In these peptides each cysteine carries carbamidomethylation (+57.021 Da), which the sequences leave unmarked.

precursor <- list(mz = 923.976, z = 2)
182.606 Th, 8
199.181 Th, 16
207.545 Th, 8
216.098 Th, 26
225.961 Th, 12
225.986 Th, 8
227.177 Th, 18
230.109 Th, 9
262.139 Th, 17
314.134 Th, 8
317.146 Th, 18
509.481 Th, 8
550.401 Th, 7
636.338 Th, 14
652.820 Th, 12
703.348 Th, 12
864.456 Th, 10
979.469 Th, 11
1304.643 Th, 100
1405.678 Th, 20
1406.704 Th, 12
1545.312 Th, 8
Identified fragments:
- 262.139: y2
- 636.338: y5
- 864.456: y7
- 979.469: y8
- 1304.643: y11
- 652.820: y11^2+
- 1405.678: y12
- 703.348: y12^2+
- 227.177: b2
- 199.181: a2
- 216.098: internal SQ
- 314.134: internal TPD
- 317.146: internal SQT
Candidates, best first: {"LLSQTPDLDLDQFVDK": "90%"}
PTMs: none | Share of listed intensity explained: 78% | Bond coverage: 7 of 15 | Precursor neutral mass: 1845.937 Da | Order not fixed by the main ion series: S3-Q4, P6-L8, L10-D11, Q12-V14, D15-K16

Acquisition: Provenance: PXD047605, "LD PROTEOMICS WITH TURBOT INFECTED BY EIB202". The sample was obtained from Scophthalmus maximus. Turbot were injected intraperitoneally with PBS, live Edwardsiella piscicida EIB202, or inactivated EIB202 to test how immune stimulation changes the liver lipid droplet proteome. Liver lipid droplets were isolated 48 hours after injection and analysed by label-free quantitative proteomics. The sample: material: liver lipid droplets; time: 48 hours post-injection; treatment: PBS injection (control). enzyme=trypsin. The peptide ions were fragmented by HCD; the mass spectrometer was Q Exactive HF.